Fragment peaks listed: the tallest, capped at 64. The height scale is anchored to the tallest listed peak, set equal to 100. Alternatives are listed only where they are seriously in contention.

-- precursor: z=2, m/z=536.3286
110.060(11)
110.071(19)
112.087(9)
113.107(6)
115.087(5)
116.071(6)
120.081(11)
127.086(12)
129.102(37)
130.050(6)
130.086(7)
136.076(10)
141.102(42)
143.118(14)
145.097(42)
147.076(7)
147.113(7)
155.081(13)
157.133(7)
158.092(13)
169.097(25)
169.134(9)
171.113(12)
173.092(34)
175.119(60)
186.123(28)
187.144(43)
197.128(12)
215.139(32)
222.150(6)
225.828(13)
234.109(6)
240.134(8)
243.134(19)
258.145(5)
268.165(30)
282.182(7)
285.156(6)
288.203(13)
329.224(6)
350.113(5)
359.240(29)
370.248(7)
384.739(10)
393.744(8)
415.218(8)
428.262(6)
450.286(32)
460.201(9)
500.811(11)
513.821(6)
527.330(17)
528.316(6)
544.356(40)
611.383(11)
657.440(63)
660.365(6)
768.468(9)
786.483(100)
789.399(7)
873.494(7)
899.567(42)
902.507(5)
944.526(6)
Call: ATIELK(cam)ALR (good, 90%)
Elemental formula: C47H86N14O14
Calculated monoisotopic mass: 1070.6448 Da
Matched intensity: 61%
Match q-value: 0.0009
From protein: SWI/SNF-related matrix-associated actin-dependent regulator of chromatin subfamily A member 4 (SMARCA4, P51532)
Organism: Homo sapiens
Precursor neutral mass: 1070.643 Da
Stretches of unproven order: none
Fragment assignments: 175.119: y(1); 288.203: y(2); 359.240: y(3); 544.356: y(4); 657.440: y(5); 329.224: y(5)^2; 786.483: y(6); 393.744: y(6)^2; 899.567: y(7); 450.286: y(7)^2; 500.811: y(8)^2; 173.092: b(2); 415.218: b(4); 158.092: y(1)-NH3; 768.468: y(6)-H2O; 384.739: y(6)-H2O^2; 155.081: b(2)-H2O; 268.165: b(3)-H2O; 145.097: a(2); 187.144: int TI-CO; 197.128: int TI-H2O; 215.139: int TI; 243.134: int IE; 112.087: imm R-NH3

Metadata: Taxonomy: Homo sapiens. Sample details: strain: Expi293F; material: purified recombinant PBAF complex bound to acetylated nucleosome; treatment: DSS cross-linking with ADP-BeF3. Digestion: trypsin. Measured on Q Exactive (HCD).